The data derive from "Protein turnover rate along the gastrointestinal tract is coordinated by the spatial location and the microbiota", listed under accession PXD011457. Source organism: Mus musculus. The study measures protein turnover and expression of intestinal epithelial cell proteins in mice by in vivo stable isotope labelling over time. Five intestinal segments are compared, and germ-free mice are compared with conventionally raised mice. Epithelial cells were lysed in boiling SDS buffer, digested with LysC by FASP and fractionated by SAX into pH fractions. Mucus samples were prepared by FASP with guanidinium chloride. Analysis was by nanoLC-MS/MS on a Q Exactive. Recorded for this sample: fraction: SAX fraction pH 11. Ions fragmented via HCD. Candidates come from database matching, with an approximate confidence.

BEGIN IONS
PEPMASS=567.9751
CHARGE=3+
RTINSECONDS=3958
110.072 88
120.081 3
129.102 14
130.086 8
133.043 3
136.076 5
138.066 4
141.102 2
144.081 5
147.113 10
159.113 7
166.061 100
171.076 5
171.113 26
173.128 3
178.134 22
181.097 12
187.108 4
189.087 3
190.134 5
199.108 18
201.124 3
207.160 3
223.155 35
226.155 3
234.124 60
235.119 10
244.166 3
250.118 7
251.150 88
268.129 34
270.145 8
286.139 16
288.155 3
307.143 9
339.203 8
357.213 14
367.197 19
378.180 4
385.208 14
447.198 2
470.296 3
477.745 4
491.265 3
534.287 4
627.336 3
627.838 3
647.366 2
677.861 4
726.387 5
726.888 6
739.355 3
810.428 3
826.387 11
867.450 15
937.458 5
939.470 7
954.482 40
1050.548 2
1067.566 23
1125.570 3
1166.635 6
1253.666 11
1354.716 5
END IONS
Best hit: IHPTSVISGYRLAC[+57.0215]K [99%]
Modified residues: carbamidomethylation on C14
Molecular formula: C75H124N22O21S
Monoisotopic mass: 1700.9032 Da
Mass error: +0.2 ppm
Share of listed intensity explained: 68%
Source protein: T-complex protein 1 subunit alpha (Tcp1, P11983)
Protein's organism: Mus musculus
Precursor neutral mass: 1700.903 Da
Ions assigned:
m/z 110.072: Imm-H
m/z 129.102: y1-H2O
m/z 130.086: y1-NH3
m/z 133.043: Imm-C(cam)
m/z 136.076: Imm-Y
m/z 147.113: y1
m/z 159.113: int. SV-CO
m/z 171.076: int. TS-H2O
m/z 171.113: int. PT-CO
m/z 173.128: int. IS-CO
m/z 181.097: int. PT-H2O
m/z 187.108: int. SV
m/z 189.087: int. TS
m/z 199.108: int. PT
m/z 201.124: int. IS
m/z 223.155: a2
m/z 235.119: int. HP
m/z 251.150: b2
m/z 268.129: int. PTS-H2O
m/z 270.145: int. TSV-H2O
m/z 286.139: int. PTS
m/z 288.155: int. TSV
m/z 307.143: y2
m/z 357.213: int. VISG
m/z 378.180: y3
m/z 385.208: int. PTSV
m/z 477.745: y8++
m/z 491.265: y4
m/z 534.287: y9++
m/z 627.336: y11++
m/z 627.838: y11++ 13C
m/z 647.366: y5
m/z 677.861: y12++
m/z 726.387: y13++
m/z 726.888: y13++ 13C
m/z 810.428: y6
m/z 867.450: y7
m/z 937.458: y8-NH3
m/z 954.482: y8
m/z 1050.548: y9-NH3
m/z 1067.566: y9
m/z 1166.635: y10
m/z 1253.666: y11
m/z 1354.716: y12